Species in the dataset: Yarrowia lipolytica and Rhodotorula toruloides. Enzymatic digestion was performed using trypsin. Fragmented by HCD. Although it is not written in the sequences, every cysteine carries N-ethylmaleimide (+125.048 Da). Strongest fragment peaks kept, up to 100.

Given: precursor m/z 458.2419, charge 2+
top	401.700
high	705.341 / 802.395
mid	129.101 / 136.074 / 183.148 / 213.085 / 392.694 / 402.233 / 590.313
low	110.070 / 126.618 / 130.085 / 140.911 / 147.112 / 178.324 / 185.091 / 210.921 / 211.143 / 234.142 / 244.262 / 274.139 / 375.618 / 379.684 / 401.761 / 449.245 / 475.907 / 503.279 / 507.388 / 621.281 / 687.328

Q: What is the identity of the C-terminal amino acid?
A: Lysine [K].

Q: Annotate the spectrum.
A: 147.112: y1 | 234.142: y2 | 402.233: y4 | 503.279: y5 | 590.313: y6 | 705.341: y7 | 802.395: y8 | 401.700: y8(2+) | 211.143: b2 | 129.101: y1-H2O | 130.085: y1-NH3 | 687.328: y7-H2O | 392.694: y8-H2O(2+) | 183.148: a2 | 185.091: internal PD-CO | 213.085: internal PD

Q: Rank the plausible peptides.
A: LPDSTPASK
Certainty: 0.99

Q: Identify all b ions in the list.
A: b2.

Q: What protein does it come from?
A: Mitochondrial transcription factor 1 (Rt10032_c03g1370, A0A511KAE8, Rhodotorula toruloides), residues 128 to 136 (other genes whose proteins hold it: 3).